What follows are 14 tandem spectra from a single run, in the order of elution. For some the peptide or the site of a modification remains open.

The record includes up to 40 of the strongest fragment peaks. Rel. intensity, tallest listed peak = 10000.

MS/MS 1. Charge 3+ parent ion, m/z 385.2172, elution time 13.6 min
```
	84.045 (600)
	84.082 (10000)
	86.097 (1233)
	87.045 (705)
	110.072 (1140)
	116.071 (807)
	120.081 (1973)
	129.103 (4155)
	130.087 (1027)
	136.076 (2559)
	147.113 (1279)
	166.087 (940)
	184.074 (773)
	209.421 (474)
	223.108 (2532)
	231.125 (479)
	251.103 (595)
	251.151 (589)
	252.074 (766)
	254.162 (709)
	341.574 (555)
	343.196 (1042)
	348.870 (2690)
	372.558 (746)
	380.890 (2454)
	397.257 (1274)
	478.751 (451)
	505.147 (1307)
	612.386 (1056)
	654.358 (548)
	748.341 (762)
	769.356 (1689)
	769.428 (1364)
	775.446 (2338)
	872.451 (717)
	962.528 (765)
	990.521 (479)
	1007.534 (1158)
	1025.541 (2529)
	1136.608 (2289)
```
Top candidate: KSYYSKHLK
Confidence in the match: near certain
Chemical formula: C54H84N14O14; Organism: Homo sapiens
Peak annotations: immonium K-NH3 (84.082); immonium L/I (86.097); immonium H (110.072); y1-H2O (129.103); y1-NH3 (130.087); immonium Y (136.076); y1 (147.113); y3 (397.257); y5 (612.386); y6 (775.446); b8 (1007.534); y8 (1025.541)

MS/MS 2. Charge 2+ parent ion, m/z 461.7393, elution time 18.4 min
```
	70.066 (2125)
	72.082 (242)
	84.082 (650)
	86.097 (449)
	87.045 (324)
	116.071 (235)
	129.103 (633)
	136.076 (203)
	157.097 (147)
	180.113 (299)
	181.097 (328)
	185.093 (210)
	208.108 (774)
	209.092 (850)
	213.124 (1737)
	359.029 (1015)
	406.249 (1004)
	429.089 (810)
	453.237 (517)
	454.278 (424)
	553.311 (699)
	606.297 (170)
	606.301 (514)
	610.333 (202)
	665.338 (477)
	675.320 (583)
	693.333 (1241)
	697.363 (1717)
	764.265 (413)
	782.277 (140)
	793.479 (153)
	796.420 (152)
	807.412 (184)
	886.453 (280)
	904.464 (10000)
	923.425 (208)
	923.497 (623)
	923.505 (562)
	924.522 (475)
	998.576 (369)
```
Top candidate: QPSGPRSPP
Confidence in the match: near certain
Chemical formula: C39H63N13O13; Organism: Homo sapiens
Peak annotations: immonium P (70.066); y1 (116.071); b2-H2O (208.108); b2-NH3 (209.092); y2 (213.124); y5 (553.311); b6-NH3 (606.301); y6 (610.333); b7-NH3 (693.333); y7 (697.363); b8 (807.412)

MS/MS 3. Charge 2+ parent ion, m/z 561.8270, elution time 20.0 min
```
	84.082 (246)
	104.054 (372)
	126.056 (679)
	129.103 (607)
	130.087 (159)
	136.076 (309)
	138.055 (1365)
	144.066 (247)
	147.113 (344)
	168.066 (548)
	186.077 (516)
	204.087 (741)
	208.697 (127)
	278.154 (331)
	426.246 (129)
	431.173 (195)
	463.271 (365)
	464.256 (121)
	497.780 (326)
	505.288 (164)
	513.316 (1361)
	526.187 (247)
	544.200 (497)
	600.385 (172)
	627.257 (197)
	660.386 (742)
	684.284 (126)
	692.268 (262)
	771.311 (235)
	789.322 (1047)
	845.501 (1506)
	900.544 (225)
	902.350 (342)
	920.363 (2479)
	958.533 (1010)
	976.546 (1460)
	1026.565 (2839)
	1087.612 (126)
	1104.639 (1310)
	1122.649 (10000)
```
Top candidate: RLFKDGKMK
Confidence in the match: very likely
Chemical formula: C50H87N15O12S; Organism: Homo sapiens
Peak annotations: immonium K-NH3 (84.082); immonium M (104.054); y1-H2O (129.103); y1-NH3 (130.087); y1 (147.113); y2 (278.154); y4 (463.271); b5 (660.386); b7 (845.501); b8-H2O (958.533); b8 (976.546); precursor (1122.649)

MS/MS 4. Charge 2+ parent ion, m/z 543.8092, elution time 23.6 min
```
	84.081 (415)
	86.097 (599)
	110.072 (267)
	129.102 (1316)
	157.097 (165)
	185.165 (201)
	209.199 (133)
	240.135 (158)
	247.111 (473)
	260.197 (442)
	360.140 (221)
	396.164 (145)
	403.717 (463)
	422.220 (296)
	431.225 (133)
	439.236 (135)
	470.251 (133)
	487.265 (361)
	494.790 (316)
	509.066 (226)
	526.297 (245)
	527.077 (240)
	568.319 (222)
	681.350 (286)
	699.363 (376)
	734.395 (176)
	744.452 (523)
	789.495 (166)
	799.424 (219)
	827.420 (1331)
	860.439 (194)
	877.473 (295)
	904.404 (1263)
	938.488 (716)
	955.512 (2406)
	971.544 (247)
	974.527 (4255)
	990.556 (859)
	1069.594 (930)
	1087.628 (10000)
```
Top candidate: GPREKMQKL
Confidence in the match: near certain
Chemical formula: C46H83N15O13S; Organism: Homo sapiens
Peak annotations: immonium K-NH3 (84.081); immonium L/I (86.097); y2 (260.197); b4-H2O (422.220); b5 (568.319); b6-H2O (681.350); b6 (699.363); a7 (799.424); b7 (827.420); b8-NH3 (938.488); b8 (955.512)

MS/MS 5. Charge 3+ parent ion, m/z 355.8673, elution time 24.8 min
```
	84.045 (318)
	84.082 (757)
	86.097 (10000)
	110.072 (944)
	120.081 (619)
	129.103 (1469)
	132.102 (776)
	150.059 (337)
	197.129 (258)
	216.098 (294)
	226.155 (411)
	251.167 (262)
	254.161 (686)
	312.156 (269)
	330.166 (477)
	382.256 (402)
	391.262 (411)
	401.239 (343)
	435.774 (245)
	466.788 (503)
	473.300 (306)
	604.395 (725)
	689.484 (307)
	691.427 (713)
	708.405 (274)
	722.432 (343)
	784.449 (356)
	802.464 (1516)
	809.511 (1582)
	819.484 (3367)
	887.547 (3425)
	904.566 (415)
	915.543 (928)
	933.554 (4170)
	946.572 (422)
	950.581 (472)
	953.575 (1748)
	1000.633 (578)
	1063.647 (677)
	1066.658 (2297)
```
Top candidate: RPKFAKTSM
Confidence in the match: very likely
Chemical formula: C47H80N14O12S; Organism: Homo sapiens
Peak annotations: immonium K-NH3 (84.082); immonium F (120.081); y1 (150.059); b2 (254.161); b3 (382.256)

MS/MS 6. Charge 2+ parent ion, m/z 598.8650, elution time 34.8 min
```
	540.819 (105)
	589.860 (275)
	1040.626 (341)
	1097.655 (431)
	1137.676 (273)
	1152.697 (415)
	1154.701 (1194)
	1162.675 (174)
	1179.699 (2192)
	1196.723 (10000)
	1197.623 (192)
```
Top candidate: RPRETRVIAV
Confidence in the match: toss-up
Peak annotations: precursor-H2O++ (589.860); y9 (1040.626); precursor (1196.723)

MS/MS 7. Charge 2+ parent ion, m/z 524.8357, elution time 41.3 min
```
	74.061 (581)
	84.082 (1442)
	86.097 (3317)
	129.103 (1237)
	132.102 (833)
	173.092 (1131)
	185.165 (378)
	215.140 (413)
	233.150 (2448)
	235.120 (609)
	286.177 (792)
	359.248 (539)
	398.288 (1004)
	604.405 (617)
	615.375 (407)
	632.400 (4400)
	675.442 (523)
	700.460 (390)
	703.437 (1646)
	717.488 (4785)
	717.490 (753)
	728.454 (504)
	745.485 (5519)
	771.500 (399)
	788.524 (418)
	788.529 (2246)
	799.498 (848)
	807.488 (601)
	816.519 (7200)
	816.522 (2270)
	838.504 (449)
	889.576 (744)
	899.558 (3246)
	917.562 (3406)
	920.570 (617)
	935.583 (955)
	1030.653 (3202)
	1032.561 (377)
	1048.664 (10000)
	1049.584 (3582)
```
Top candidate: KIRPHIATL
Confidence in the match: near certain
Chemical formula: C48H85N15O11; Organism: Homo sapiens
Peak annotations: immonium T (74.061); immonium K-NH3 (84.082); immonium L/I (86.097); y1 (132.102); int AT (173.092); y2-H2O (215.140); y2 (233.150); int PH (235.120); y3-H2O (286.177); b3 (398.288); a5 (604.405); b5-NH3 (615.375); b5 (632.400); a6 (717.490); b6-NH3 (728.454); b6 (745.485); a7 (788.529); b7-NH3 (799.498); y7 (807.488); b7 (816.519); a8 (889.576); b8-H2O (899.558); b8 (917.562); y8 (920.570); precursor (1048.664)

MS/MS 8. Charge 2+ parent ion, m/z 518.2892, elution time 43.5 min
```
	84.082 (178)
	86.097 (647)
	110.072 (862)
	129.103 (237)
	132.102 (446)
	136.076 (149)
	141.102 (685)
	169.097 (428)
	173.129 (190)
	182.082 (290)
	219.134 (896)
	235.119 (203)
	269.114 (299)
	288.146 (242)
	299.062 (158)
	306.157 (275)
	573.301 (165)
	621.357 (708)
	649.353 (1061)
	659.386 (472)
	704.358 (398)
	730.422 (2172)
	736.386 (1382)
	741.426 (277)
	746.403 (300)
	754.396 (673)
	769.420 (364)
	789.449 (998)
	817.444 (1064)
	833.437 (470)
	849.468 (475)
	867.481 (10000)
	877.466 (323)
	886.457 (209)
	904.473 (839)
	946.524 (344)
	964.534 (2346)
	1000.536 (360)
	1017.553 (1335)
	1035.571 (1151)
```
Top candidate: APHARNGLSL
Confidence in the match: near certain
Chemical formula: C44H74N16O13; Organism: Homo sapiens
Peak annotations: immonium L/I (86.097); immonium H (110.072); y1 (132.102); a2 (141.102); b2 (169.097); y2 (219.134); int PH (235.119); b3-H2O (288.146); b3 (306.157); y6 (659.386); b7 (704.358); y7 (730.422); a8 (789.449); b8 (817.444); y8-H2O (849.468); y8 (867.481); b9 (904.473); y9-H2O (946.524); y9 (964.534); precursor (1035.571)

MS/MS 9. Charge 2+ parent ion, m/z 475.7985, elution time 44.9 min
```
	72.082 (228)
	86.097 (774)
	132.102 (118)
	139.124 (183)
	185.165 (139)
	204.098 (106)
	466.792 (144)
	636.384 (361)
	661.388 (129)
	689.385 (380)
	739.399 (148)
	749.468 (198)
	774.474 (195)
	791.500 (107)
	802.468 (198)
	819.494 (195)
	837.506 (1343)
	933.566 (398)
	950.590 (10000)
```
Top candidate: APRRGPALL
Confidence in the match: toss-up
Peak annotations: immonium L/I (86.097); y1 (132.102); precursor-H2O++ (466.792); b7-NH3 (689.385); a8 (791.500); b8-NH3 (802.468); b8 (819.494); precursor (950.590)

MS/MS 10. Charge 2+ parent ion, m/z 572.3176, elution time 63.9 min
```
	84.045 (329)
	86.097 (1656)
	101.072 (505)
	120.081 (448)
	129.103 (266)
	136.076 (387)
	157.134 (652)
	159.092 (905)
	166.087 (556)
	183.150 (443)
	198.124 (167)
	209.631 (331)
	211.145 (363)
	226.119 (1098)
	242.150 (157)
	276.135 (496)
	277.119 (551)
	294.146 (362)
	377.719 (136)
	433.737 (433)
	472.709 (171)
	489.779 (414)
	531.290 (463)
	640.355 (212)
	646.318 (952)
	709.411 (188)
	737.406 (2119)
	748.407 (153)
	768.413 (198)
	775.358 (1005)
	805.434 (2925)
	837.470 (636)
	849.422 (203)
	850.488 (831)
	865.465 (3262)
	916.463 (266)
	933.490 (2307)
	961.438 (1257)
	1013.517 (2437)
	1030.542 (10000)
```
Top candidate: IPQGGRGAIQF
Confidence in the match: near certain
Chemical formula: C51H82N16O14
Peak annotations: immonium Q-NH3 (84.045); immonium L/I (86.097); immonium Q (101.072); immonium F (120.081); y1 (166.087); a2 (183.150); int PQ-CO (198.124); b2 (211.145); int PQ (226.119); int IQ (242.150); y2-H2O (276.135); y2-NH3 (277.119); y2 (294.146); b10++ (489.779); a8 (709.411); b8 (737.406); y7 (748.407); y8 (805.434); b9 (850.488); y9-NH3 (916.463); y9 (933.490); y10-NH3 (1013.517); y10 (1030.542)

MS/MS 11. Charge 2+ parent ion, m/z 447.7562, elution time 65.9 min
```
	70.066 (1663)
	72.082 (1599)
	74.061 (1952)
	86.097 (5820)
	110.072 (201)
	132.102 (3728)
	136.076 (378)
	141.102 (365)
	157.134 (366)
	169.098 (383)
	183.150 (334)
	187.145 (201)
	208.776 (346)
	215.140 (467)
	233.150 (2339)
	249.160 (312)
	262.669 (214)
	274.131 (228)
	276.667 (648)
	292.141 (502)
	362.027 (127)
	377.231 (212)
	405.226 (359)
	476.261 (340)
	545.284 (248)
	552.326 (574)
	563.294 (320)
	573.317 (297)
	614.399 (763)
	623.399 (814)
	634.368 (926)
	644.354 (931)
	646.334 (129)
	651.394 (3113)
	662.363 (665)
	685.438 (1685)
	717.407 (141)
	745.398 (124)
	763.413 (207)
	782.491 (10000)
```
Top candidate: GPHIASVTL
Confidence in the match: near certain
Chemical formula: C40H67N11O12; Organism: Homo sapiens
Peak annotations: immonium P (70.066); immonium V (72.082); immonium T (74.061); immonium L/I (86.097); immonium H (110.072); y1 (132.102); y2-H2O (215.140); y2 (233.150); b3-H2O (274.131); b3 (292.141); a4 (377.231); b4 (405.226); b5 (476.261); b6-H2O (545.284); b6 (563.294); a7 (634.368); b7-H2O (644.354); b7 (662.363); b8-H2O (745.398); b8 (763.413)

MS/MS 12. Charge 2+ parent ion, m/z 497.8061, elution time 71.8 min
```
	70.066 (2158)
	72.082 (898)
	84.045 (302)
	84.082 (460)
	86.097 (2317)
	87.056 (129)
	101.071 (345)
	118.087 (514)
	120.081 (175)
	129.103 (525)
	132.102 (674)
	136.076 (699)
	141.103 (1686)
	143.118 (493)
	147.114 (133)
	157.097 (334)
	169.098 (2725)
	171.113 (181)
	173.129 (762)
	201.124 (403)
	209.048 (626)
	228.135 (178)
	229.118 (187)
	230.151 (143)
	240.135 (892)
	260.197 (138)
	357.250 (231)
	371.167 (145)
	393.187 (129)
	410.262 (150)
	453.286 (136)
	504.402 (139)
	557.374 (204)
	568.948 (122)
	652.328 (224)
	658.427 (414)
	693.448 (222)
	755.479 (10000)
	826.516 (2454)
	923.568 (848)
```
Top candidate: APAPTVRLGL
Confidence in the match: near certain
Chemical formula: C45H79N13O12; Organism: Homo sapiens
Peak annotations: immonium P (70.066); immonium V (72.082); immonium L/I (86.097); y1 (132.102); a2 (141.103); b2 (169.098); y2-H2O (171.113); int TV-CO (173.129); int TV (201.124); b3 (240.135); y9-H2O++ (453.286); y5 (557.374); y6 (658.427); y7 (755.479); y8 (826.516); y9 (923.568)

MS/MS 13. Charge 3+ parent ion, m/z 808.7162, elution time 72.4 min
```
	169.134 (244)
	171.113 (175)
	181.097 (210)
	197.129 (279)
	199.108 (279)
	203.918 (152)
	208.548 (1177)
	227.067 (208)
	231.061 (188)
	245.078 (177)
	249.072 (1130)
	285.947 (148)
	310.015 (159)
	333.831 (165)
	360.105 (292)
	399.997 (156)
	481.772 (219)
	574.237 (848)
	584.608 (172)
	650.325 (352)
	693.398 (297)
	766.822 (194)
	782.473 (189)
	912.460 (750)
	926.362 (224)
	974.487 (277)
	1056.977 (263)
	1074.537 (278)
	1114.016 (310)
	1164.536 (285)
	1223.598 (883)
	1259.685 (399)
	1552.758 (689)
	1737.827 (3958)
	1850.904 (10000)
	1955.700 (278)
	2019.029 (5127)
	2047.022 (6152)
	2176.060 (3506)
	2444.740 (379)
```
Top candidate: PTIVEREPWDGRDGELPVEDD
Confidence in the match: very likely
Chemical formula: C104H158N28O39; Organism: Homo sapiens
Peak annotations: int PV-CO (169.134); a2 (171.113); b2-H2O (181.097); int PV (197.129); b2 (199.108); int ED-H2O (227.067); y2-H2O (231.061); int ED (245.078); y2 (249.072); y3-H2O (360.105); y5 (574.237); b17++ (974.487); y18++ (1056.977); b10 (1223.598); b15 (1737.827); b16 (1850.904); a18 (2019.029); b18 (2047.022); b19 (2176.060)

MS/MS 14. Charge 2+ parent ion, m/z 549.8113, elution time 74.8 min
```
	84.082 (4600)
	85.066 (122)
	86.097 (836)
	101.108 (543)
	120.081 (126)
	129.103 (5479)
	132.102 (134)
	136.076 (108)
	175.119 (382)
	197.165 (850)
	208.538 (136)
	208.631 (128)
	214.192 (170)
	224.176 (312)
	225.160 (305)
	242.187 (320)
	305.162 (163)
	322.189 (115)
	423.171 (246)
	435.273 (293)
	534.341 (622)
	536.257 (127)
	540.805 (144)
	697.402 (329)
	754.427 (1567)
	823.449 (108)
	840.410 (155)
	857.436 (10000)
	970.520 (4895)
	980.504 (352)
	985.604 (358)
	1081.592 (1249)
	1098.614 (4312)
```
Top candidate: KLCGYVIFR
Confidence in the match: near certain
Chemical formula: C52H83N13O11S; Organism: Homo sapiens
Peak annotations: immonium K-NH3 (84.082); immonium L/I (86.097); a1 (101.108); immonium F (120.081); immonium Y (136.076); y1 (175.119); a2 (214.192); b2-H2O (224.176); b2-NH3 (225.160); b2 (242.187); y2-NH3 (305.162); y2 (322.189); int CGYV (423.171); y3 (435.273); y4 (534.341); precursor-H2O++ (540.805); y5 (697.402); y6 (754.427); y7-NH3 (840.410); y7 (857.436); y8 (970.520); precursor (1098.614)

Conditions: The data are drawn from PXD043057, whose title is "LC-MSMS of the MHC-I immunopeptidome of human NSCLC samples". The sample under study is from Homo sapiens. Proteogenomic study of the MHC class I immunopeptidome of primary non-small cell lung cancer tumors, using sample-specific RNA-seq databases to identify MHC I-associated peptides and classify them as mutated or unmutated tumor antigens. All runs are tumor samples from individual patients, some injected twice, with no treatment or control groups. Sample details: material: lung tumor tissue; clinical group: non-small cell lung carcinoma; extract: MHC class I immunoprecipitation (W6/32), eluted peptides. These are peptides measured without any protease digest. Spectra from orbitrap.